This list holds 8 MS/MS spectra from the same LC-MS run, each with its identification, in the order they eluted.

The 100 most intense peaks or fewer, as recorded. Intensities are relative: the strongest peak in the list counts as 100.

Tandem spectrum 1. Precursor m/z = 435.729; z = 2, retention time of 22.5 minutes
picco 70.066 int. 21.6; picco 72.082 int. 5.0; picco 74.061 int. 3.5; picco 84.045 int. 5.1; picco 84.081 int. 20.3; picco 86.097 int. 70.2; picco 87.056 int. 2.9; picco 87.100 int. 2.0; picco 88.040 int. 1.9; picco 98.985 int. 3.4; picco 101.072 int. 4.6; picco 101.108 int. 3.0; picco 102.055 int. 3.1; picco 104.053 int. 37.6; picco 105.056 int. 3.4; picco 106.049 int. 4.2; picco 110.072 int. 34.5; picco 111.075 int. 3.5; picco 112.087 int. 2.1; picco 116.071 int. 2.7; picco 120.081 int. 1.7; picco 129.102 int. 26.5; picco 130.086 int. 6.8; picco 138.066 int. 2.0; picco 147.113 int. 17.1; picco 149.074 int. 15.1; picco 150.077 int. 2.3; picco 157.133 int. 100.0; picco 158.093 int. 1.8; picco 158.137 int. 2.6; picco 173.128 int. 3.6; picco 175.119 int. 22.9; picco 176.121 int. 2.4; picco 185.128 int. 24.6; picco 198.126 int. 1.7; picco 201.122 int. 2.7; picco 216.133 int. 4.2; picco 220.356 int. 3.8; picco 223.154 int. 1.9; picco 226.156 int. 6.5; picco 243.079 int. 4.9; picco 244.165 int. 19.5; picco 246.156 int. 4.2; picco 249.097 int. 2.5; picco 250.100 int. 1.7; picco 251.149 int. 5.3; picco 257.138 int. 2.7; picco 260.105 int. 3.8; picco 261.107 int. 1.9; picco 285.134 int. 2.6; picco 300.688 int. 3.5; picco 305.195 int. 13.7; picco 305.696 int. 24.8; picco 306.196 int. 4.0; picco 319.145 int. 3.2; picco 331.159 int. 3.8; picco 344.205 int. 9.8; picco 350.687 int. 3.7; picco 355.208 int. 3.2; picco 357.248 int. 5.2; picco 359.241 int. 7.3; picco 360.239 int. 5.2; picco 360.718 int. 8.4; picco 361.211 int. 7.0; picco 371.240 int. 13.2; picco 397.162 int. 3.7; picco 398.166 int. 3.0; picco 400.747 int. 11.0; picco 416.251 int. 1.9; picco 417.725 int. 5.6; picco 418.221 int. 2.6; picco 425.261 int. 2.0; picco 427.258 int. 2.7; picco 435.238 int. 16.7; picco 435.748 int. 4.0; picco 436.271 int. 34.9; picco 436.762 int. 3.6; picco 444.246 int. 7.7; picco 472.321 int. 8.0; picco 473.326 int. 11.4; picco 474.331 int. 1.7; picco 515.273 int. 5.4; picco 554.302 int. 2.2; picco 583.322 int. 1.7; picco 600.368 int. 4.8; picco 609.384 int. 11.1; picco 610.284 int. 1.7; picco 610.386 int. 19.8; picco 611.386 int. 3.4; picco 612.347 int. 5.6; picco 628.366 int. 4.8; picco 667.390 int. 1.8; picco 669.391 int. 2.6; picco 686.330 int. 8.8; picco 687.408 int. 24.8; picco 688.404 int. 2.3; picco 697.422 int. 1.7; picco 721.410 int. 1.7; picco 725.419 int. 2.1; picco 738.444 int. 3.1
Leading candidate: AICLDHAK (confidence 0.90)
Chemical formula: C37H63N11O11S
Explained intensity: 37%
Neutral mass: 869.443 Da
Fragment ions: 147.113: y1; 355.208: y3; 583.322: y5; 686.330: y6; 185.128: b2; 129.102: y1-H2O; 130.086: y1-NH3; 201.122: y2-NH3; 157.133: a2; 84.081: imm(K-NH3); 86.097: imm(L/I); 88.040: imm(D); 101.108: imm(K); 110.072: imm(H); 87.100: imm(L/I)+i; 111.075: imm(H)+i; 158.137: a2+i
Likely also present: MQHLIAR (2+, m/z 434.74): 175.119: y1; 246.156: y2; 260.105: b2; 359.241: y3; 397.162: b3; 472.321: y4; 609.384: y5

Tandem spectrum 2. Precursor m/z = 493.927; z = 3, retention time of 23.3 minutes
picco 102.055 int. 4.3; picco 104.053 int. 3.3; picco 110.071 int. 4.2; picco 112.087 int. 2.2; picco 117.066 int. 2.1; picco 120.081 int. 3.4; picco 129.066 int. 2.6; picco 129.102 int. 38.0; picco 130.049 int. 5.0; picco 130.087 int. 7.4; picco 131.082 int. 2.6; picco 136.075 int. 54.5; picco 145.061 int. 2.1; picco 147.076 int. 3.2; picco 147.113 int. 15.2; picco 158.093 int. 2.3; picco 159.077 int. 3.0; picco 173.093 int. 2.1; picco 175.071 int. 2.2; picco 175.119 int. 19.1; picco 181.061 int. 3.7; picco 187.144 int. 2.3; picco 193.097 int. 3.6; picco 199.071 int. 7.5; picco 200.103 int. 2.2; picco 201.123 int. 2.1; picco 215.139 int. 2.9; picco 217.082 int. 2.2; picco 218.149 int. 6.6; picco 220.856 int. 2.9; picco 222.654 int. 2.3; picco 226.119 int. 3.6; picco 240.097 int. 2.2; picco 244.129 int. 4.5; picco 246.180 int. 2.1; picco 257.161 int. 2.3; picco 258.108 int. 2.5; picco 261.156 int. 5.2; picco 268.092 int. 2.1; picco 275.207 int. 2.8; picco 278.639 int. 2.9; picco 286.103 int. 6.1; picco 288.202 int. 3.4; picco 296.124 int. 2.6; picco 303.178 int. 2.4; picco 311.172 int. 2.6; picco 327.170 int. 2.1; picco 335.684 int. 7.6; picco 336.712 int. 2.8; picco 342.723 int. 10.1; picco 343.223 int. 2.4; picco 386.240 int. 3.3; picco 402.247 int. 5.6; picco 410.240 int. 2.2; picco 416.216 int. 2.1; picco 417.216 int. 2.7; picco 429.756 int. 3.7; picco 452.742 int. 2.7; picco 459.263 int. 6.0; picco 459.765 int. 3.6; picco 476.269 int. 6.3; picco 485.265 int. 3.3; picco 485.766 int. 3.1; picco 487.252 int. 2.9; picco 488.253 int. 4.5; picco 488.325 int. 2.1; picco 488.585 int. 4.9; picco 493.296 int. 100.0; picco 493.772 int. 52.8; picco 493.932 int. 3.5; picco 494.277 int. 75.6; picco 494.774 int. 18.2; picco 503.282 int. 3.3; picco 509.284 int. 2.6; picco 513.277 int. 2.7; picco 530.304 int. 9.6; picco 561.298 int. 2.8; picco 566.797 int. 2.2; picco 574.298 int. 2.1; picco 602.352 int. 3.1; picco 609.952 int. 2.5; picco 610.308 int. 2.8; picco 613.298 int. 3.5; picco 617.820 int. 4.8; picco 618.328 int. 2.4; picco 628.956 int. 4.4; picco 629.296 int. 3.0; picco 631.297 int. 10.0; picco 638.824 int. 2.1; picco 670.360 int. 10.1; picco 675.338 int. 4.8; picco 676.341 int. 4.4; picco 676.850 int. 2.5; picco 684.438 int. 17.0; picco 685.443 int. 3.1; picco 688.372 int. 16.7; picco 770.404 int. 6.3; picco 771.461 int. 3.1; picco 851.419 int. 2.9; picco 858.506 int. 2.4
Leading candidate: KAEEKYEVLENK (confidence 0.99)
Chemical formula: C65H106N16O23
Explained intensity: 22%
Neutral mass: 1478.759 Da
Fragment ions: 147.113: y1; 261.156: y2; 131.082: y2^2; 503.282: y4; 602.352: y5; 610.308: b10^2; 129.102: y1-H2O; 130.087: y1-NH3; 244.129: y2-NH3; 485.265: y4-H2O; 311.172: b3-H2O; 488.253: p-NH3^3; 493.932: p^3; 102.055: imm(E); 136.075: imm(Y); 488.585: p-NH3^3+i
Likely also present: KDTAASGYGTQNIR (3+, m/z 494.58): 175.119: y1; 288.202: y2; 402.247: y3; 416.216: b4; 487.252: b5; 530.304: y4; 688.372: y6

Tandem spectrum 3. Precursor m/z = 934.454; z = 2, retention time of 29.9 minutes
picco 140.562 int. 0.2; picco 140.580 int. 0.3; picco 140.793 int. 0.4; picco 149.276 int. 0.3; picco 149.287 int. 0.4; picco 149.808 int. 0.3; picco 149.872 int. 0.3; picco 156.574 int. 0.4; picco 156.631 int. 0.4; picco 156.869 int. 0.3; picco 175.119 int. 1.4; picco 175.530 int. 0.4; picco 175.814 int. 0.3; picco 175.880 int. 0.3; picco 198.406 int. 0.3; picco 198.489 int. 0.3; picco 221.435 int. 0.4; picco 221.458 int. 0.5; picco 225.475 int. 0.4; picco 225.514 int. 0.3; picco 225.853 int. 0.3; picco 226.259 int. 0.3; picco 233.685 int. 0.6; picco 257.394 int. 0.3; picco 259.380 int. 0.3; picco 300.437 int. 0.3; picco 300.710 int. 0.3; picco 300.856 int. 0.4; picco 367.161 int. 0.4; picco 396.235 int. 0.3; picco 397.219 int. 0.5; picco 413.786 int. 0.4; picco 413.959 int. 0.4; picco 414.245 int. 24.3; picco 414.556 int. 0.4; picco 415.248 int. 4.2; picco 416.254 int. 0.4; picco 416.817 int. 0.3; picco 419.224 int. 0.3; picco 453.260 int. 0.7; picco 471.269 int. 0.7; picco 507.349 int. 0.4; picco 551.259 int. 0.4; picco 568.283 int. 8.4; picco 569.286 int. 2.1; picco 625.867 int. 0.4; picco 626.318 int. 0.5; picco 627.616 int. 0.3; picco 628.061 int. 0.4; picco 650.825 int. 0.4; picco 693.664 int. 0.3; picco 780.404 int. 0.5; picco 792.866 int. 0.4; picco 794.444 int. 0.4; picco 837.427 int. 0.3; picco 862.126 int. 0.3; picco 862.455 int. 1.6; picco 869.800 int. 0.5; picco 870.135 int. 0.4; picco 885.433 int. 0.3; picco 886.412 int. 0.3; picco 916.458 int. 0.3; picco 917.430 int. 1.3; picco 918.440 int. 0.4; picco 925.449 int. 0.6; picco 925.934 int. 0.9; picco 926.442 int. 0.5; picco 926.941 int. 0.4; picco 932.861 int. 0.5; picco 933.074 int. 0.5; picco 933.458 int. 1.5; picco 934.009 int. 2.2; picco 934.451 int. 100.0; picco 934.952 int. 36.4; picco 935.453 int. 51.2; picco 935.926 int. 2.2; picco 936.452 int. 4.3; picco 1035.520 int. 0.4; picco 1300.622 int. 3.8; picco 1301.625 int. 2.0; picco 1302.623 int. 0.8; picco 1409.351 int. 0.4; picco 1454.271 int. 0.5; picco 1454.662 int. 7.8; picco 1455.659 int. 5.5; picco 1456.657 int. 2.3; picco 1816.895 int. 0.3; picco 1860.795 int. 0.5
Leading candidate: AGPARDPGPDPGPGPDPAAR (confidence 0.90)
Chemical formula: C79H122N26O27
Explained intensity: 89%
Neutral mass: 1866.893 Da
Fragment ions: 175.119: y1; 414.245: y4; 626.318: y6; 780.404: y8; 837.427: y9; 1300.622: y14; 650.825: y14^2; 453.260: b5; 568.283: b6; 1454.662: b16; 396.235: y4-H2O; 397.219: y4-NH3; 916.458: y10-H2O; 917.430: y10-NH3; 551.259: b6-NH3; 925.449: p-H2O^2; 925.934: p-NH3^2; 934.451: p^2; 367.161: int DPGP; 415.248: y4+i; 416.254: y4+2i; 569.286: b6+i; 918.440: y10-NH3+i; 926.442: p-NH3^2+i; 926.941: p-NH3^2+2i; 934.952: p^2+i; 935.453: p^2+2i; 1301.625: y14+i; 1302.623: y14+2i; 1455.659: b16+i; 1456.657: b16+2i

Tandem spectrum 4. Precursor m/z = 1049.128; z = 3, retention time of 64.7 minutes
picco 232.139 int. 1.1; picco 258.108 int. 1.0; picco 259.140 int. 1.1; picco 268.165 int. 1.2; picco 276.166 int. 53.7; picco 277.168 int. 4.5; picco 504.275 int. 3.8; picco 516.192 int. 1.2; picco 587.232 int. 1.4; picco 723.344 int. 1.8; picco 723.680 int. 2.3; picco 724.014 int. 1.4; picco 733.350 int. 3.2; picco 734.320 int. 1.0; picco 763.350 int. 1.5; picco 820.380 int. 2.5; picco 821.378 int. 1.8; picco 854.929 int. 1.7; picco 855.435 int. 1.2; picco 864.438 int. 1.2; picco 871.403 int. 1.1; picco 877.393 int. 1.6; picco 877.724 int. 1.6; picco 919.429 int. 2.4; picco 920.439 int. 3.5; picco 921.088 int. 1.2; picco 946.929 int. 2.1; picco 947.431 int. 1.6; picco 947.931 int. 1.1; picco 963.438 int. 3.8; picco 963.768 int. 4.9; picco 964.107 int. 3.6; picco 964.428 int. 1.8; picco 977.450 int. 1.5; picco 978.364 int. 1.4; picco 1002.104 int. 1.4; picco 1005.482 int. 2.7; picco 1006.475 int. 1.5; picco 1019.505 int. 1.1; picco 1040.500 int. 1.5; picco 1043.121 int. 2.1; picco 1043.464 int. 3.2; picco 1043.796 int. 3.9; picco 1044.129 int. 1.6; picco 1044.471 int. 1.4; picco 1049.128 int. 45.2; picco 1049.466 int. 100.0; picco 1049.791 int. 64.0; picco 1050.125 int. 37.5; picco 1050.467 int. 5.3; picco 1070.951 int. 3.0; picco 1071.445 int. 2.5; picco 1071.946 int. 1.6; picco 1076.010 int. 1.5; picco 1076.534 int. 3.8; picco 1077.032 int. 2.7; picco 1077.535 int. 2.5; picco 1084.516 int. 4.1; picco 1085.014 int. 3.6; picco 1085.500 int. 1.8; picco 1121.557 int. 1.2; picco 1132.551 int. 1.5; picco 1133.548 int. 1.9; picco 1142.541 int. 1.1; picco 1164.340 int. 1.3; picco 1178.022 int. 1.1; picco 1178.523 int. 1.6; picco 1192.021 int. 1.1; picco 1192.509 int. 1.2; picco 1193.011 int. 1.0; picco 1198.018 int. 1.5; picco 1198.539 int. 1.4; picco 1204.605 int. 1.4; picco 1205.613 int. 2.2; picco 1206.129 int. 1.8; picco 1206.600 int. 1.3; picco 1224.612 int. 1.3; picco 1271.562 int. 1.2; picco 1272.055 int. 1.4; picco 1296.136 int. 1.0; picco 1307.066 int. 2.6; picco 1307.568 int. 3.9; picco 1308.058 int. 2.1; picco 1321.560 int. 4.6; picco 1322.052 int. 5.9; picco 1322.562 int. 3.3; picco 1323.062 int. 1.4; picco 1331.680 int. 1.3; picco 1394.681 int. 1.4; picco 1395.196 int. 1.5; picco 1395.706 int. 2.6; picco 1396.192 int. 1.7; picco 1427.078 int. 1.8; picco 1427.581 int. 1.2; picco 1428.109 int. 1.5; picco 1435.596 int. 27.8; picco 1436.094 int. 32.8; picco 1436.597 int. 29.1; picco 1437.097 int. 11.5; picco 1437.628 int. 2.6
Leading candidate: AADEEAFEDNSEEYIRRDLEGSDIDTR (confidence 0.90)
Chemical formula: C129H197N37O55
Explained intensity: 81%
Neutral mass: 3144.362 Da
Fragment ions: 276.166: y2; 504.275: y4; 763.350: y7; 1005.482: y9; 854.929: y14^2; 1084.516: y18^2; 258.108: b3; 516.192: b5; 587.232: b6; 978.364: b9; 1070.951: b18^2; 1192.021: b20^2; 1321.560: b23^2; 1435.596: b25^2; 259.140: y2-NH3; 1076.010: y18-NH3^2; 1198.018: y20-NH3^2; 1271.562: y21-NH3^2; 1307.066: y22-NH3^2; 1427.078: b25-NH3^2; 1043.121: p-H2O^3; 1049.128: p^3; 277.168: y2+i; 855.435: y14^2+i; 1043.464: p-H2O^3+i; 1043.796: p-H2O^3+2i; 1044.129: p-H2O^3+3i; 1049.466: p^3+i; 1049.791: p^3+2i; 1050.125: p^3+3i; 1071.445: b18^2+i; 1071.946: b18^2+2i; 1085.014: y18^2+i; 1272.055: y21-NH3^2+i; 1307.568: y22-NH3^2+i; 1322.052: b23^2+i; 1322.562: b23^2+2i; 1323.062: b23^2+3i; 1427.581: b25-NH3^2+i; 1436.094: b25^2+i; 1436.597: b25^2+2i; 1437.097: b25^2+3i

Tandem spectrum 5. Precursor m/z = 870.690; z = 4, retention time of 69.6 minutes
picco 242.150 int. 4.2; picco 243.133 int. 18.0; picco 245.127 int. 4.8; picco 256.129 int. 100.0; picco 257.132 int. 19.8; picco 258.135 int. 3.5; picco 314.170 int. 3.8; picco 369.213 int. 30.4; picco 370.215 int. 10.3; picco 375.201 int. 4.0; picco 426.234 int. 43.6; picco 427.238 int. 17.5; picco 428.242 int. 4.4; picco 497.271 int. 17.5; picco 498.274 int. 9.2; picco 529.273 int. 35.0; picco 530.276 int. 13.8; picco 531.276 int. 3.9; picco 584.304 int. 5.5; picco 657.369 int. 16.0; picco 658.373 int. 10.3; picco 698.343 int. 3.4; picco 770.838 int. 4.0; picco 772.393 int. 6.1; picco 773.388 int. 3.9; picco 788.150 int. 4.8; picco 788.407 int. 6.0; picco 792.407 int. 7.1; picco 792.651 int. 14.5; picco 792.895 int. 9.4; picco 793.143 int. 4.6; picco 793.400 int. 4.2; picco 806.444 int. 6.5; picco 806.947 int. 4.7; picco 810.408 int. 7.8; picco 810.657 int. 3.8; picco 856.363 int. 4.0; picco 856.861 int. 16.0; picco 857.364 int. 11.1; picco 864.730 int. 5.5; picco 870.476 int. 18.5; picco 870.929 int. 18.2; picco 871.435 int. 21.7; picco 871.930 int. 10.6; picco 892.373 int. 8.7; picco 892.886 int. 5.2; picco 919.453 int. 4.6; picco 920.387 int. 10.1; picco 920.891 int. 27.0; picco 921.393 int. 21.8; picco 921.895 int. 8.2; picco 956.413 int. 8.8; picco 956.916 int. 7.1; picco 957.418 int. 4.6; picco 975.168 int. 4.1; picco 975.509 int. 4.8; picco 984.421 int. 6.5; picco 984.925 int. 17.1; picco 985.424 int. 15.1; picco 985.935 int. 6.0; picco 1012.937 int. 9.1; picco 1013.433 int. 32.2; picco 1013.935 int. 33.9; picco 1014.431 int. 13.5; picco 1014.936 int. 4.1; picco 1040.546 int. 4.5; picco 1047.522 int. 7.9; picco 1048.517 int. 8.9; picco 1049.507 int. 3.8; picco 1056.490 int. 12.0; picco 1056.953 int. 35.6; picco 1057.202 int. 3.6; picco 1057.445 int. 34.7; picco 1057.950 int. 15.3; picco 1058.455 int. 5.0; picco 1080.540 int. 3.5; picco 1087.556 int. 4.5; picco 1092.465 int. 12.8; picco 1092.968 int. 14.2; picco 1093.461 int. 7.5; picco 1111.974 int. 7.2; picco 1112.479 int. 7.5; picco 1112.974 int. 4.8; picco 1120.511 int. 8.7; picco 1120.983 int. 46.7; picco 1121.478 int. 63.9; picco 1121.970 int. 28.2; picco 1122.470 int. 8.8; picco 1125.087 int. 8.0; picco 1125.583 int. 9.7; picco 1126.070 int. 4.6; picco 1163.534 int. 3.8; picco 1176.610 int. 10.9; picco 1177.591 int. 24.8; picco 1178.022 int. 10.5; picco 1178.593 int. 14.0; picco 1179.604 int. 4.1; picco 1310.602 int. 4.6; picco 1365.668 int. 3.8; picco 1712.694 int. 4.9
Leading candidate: LEAPFTQDDTLGLENSHPVWTQKENQQLIK (confidence 0.90)
Chemical formula: C154H239N41O51
Explained intensity: 4%
Neutral mass: 3478.731 Da
Fragment ions: 806.444: y13^2; 1125.087: y19^2; 243.133: b2; 314.170: b3; 1087.556: y18-H2O^2; 806.947: y13^2+i; 1125.583: y19^2+i

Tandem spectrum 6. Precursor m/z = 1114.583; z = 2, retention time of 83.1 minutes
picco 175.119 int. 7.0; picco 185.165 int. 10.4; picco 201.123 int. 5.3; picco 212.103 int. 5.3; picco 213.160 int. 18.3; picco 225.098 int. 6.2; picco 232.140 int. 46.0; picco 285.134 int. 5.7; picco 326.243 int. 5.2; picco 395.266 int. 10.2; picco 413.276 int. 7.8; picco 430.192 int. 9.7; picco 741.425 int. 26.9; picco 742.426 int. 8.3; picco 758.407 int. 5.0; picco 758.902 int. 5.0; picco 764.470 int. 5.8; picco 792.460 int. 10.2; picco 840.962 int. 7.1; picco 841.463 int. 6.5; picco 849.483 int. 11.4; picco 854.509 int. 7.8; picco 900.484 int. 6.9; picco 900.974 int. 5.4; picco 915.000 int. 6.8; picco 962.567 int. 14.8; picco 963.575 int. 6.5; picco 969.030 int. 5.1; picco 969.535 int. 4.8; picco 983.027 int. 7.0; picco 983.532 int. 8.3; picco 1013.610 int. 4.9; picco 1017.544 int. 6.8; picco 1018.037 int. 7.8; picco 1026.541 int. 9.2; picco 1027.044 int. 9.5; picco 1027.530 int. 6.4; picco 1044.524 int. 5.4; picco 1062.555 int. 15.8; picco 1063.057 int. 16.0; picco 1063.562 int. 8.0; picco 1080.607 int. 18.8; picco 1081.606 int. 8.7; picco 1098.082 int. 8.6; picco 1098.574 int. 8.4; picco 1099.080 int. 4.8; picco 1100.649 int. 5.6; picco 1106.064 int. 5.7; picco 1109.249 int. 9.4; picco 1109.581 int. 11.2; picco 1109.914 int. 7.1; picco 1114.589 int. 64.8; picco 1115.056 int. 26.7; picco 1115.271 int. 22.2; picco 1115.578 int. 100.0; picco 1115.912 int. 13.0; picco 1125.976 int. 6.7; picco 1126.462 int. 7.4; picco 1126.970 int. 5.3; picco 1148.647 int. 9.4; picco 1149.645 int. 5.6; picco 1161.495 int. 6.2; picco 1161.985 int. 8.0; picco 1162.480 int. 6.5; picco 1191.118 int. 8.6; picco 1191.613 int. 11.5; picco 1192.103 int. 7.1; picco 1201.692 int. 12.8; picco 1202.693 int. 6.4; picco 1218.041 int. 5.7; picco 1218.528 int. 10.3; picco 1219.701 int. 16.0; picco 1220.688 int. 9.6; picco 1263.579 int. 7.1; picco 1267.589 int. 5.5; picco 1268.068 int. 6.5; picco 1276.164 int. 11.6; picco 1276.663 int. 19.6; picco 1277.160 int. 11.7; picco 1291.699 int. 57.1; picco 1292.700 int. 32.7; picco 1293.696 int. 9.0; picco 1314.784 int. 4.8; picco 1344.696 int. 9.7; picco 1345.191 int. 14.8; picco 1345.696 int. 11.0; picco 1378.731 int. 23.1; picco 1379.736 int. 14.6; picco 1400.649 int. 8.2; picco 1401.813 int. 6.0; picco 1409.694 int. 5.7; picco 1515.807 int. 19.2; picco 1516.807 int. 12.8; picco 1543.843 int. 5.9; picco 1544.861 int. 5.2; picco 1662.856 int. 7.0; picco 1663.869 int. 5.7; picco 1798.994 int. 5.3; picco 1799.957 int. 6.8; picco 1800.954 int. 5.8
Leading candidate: GKEDPWNSITSGALTGAILAAR (confidence 0.90)
Chemical formula: C97H158N28O32
Explained intensity: 13%
Neutral mass: 2227.151 Da
Fragment ions: 175.119: y1; 1013.610: y11; 1100.649: y12; 1201.692: y13; 1314.784: y14; 1401.813: y15; 1798.994: y18; 430.192: b4; 1027.530: b21^2; 983.027: b20-H2O^2; 1106.064: p-NH3^2; 1114.589: p^2; 983.532: b20-H2O^2+i; 1202.693: y13+i
Likely also present: VLLSLEHGLWAPNLHFHSPNPEIPALLDGR (3+, m/z 1114.93): 213.160: b2; 232.140: y2; 326.243: b3; 413.276: b4; 741.425: y7; 792.460: b7; 849.483: b8; 854.509: y8; 962.567: b9; 1080.607: y10; 1148.647: b10; 1291.699: y12; 1378.731: y13; 1662.856: y15

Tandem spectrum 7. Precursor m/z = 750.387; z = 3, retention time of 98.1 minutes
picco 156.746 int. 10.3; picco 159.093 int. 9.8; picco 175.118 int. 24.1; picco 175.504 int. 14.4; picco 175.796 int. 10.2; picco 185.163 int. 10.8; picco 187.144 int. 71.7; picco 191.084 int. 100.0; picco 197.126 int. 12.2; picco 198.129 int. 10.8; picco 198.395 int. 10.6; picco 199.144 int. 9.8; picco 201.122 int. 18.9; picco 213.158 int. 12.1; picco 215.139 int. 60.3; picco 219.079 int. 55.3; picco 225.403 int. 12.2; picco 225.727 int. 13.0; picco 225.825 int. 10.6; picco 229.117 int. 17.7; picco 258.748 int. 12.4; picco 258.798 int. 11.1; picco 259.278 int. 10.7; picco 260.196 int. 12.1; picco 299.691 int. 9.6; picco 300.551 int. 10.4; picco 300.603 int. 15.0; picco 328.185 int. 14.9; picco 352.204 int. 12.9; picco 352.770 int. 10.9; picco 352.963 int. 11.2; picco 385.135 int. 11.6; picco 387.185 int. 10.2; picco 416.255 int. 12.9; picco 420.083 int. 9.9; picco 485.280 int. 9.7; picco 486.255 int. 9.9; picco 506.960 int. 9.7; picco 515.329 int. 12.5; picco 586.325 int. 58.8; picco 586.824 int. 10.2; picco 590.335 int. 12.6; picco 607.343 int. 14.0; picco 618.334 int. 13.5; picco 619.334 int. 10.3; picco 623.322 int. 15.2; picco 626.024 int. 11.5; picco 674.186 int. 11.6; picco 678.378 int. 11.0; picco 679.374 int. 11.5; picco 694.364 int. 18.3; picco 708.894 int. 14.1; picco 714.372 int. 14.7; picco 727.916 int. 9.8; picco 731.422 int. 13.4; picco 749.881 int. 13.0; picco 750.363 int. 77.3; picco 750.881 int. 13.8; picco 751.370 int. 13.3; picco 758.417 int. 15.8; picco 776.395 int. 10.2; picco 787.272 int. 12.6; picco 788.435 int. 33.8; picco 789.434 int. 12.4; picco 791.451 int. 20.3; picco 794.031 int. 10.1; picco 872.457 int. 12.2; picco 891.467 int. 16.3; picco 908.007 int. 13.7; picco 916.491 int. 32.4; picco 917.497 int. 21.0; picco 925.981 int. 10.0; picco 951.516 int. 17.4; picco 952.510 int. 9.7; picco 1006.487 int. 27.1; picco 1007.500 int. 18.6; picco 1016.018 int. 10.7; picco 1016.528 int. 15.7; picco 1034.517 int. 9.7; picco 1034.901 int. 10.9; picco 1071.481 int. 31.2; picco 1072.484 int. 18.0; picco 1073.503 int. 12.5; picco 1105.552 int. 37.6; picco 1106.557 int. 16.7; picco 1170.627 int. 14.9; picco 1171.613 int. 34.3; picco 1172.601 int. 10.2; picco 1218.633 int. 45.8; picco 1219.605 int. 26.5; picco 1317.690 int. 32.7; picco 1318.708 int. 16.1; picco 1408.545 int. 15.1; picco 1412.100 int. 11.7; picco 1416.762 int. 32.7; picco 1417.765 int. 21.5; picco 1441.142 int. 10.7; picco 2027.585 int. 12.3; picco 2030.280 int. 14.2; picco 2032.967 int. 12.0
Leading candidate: SMESADLVVVLVDVSDKWTR (confidence 0.99)
Chemical formula: C98H161N25O33S
Explained intensity: 29%
Neutral mass: 2248.139 Da
Fragment ions: 175.118: y1; 590.335: y4; 891.467: y7; 1006.487: y8; 1105.552: y9; 1218.633: y10; 1317.690: y11; 1416.762: y12; 708.894: y12^2; 758.417: y13^2; 908.007: y16^2; 951.516: y17^2; 1016.018: y18^2; 219.079: b2; 191.084: a2; 328.185: int DLV; 387.185: int SADL; 159.093: imm(W); 1016.528: y18^2+i; 1106.557: y9+i; 1417.765: y12+i

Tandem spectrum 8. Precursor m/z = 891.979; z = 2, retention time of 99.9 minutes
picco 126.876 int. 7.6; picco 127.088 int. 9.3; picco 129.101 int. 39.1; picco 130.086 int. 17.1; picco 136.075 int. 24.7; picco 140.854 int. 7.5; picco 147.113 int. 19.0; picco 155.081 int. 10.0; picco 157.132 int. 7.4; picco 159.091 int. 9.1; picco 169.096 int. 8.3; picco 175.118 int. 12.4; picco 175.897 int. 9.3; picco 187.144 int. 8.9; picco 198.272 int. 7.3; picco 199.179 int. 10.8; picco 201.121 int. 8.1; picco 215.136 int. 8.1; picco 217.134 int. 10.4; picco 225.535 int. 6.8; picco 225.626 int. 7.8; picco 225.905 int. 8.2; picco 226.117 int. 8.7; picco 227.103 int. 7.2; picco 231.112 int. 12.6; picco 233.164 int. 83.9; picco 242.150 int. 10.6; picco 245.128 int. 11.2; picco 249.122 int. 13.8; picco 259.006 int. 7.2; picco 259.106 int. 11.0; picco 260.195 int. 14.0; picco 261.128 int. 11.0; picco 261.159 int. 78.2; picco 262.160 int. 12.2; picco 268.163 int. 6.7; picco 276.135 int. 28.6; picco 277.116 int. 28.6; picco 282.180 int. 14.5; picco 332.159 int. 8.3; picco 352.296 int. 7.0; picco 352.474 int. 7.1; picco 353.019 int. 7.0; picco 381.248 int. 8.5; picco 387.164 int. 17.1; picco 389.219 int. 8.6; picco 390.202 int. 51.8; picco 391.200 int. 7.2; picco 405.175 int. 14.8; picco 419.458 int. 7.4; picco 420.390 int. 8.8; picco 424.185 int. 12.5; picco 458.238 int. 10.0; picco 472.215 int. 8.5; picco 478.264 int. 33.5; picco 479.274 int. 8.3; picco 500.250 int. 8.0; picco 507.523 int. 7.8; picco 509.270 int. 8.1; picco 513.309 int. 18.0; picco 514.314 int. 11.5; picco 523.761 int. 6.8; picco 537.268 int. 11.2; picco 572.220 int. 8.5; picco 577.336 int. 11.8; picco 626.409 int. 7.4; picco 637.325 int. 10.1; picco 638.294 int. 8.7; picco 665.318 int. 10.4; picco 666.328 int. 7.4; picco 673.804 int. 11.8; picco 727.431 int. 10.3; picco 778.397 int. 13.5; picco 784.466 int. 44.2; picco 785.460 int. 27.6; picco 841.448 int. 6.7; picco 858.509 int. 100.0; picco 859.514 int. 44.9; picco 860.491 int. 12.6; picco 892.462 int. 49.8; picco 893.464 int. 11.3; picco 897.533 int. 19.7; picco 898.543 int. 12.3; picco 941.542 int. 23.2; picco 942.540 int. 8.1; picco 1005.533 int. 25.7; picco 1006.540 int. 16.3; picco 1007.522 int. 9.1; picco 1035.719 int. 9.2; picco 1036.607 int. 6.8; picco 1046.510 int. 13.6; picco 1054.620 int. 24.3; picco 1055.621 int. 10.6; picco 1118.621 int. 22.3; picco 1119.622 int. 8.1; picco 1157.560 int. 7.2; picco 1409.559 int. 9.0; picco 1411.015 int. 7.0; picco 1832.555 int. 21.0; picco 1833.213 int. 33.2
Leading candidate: IFEFQLM[+15.9949]PALVSMLK (confidence 0.99)
Chemical formula: C84H135N17O21S2
Explained intensity: 48%
Neutral mass: 1781.943 Da
Fragment ions: 147.113: y1; 260.195: y2; 478.264: y4; 577.336: y5; 858.509: y8; 1005.533: y9; 1118.621: y10; 261.159: b2; 390.202: b3; 537.268: b4; 665.318: b5; 778.397: b6; 129.101: y1-H2O; 130.086: y1-NH3; 941.542: y9-CH4SO; 1054.620: y10-CH4SO; 233.164: a2; 509.270: a4; 282.180: int PAL; 381.248: int PALV; 387.164: int EFQ-H2O; 389.219: int FQL; 405.175: int EFQ; 424.185: int FEF; 262.160: b2+i; 859.514: y8+i; 942.540: y9-CH4SO+i; 1006.540: y9+i; 1055.621: y10-CH4SO+i; 1119.622: y10+i

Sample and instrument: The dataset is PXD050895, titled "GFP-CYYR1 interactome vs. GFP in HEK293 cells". Sample origin: Homo sapiens. Conditions of this sample: strain: HEK293; material: cell lysate; extract: GFP-Trap affinity pull-down. Protease used: trypsin. Fragmentation: HCD; instrument: Q Exactive HF-X.